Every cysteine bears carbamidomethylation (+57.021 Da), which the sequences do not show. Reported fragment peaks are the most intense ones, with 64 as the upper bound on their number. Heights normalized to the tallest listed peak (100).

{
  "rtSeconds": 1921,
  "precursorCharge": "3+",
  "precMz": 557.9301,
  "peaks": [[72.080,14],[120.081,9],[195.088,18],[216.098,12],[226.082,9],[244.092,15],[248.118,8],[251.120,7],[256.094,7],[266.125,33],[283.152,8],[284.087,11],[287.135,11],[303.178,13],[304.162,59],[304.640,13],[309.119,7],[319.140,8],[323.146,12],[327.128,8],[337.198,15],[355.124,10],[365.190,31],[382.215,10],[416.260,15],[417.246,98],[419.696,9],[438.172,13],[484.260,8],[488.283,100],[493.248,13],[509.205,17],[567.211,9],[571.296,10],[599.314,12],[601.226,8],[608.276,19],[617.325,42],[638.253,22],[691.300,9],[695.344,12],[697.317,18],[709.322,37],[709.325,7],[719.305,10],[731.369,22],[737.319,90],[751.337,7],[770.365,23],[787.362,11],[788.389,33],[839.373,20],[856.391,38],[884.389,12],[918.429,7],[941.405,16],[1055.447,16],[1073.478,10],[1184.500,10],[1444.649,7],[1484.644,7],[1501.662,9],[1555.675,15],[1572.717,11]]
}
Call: VAGHQDEFGNEALQ(+0.98)R (confidence 98%)
Modifications: deamidation on Q14; Calculated monoisotopic mass: 1670.7649 Da; Mass error: +2.2 ppm; Share of listed intensity explained: 74%; Protein's organism: Anser cygnoides; Neutral mass: 1670.768 Da
Peak labels: y4 at 488.283; y3 at 417.246; b7 at 737.319; y2 at 304.162; y5 at 617.325; a8 at 856.391; y7 at 788.389; internal-HQ at 266.125; b4 at 365.190; y7-H2O at 770.365; y6 at 731.369; b6 at 608.276; internal-GH at 195.088; b9 at 941.405; b10 at 1055.447; a4 at 337.198; y14-NH3 at 1555.675; internal-QD at 244.092; Imm-V at 72.080; b5 at 493.248; internal-GHQD at 438.172; b6++ at 304.640; b8 at 884.389; y5-H2O at 599.314; internal-QD-CO at 216.098; internal-GHQ at 323.146; y14 at 1572.717; y2-NH3 at 287.135; b11 at 1184.500; b7-H2O at 719.305; Imm-F at 120.081; y13 at 1501.662; internal-FGN at 319.140; y13-NH3 at 1484.644; a7 at 709.325; y12 at 1444.649; y13++ at 751.337; y8-NH3 at 918.429

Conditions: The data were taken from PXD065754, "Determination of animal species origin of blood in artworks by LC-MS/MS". Conditions of this sample: extract: tryptic peptide digest. Protein cleavage by trypsin. Acquisition was done on timsTOF HT.